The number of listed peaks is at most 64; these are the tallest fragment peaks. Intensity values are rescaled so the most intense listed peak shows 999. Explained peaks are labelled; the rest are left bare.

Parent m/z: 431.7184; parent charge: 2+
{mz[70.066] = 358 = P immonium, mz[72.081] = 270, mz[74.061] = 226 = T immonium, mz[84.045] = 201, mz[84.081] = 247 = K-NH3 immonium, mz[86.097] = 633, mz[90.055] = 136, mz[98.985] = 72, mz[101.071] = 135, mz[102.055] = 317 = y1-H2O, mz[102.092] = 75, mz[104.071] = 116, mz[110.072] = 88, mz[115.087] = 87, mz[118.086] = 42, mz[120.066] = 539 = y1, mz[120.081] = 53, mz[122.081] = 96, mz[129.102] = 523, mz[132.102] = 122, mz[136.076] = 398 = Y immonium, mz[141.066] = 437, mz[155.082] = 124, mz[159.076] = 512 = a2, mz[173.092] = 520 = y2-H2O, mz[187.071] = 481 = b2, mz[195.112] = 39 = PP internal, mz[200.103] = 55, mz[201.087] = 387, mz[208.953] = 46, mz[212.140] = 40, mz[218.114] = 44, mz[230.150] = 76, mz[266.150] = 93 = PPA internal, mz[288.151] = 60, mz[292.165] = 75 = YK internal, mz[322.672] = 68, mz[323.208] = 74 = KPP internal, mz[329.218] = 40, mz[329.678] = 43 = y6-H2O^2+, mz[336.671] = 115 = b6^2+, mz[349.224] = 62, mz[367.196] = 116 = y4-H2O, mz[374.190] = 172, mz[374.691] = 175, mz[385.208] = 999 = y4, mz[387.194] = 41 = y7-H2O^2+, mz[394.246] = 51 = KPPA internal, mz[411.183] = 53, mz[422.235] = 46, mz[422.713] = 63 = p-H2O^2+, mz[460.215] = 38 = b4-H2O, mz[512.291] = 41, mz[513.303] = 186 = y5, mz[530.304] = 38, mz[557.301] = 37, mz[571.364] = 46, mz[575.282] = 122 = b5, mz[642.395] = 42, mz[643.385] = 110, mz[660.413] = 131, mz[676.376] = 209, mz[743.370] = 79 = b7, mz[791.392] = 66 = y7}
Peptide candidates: {"ADYKPPAT": "very strong, 99%"}
Calculated monoisotopic mass: 861.4232 Da | Explained intensity: 53% | Protein: Splicing factor 1 (SF1, Q15637) | Species: Homo sapiens | Observed mass: 861.422 Da | Residues whose order the peaks leave open: none

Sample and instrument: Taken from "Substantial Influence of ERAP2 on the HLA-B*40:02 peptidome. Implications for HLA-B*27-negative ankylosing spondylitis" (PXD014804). Organism(s): Homo sapiens. Experimental condition: strain: HMy2.C1R transfected with HLA-B*40:02; material: B lymphoblastoid cells; extract: HLA class I-bound peptides (W6/32 immunoaffinity, acid elution). Measurement was carried out with no protease digestion. Fragmentation was carried out by HCD, with Q Exactive as the instrument.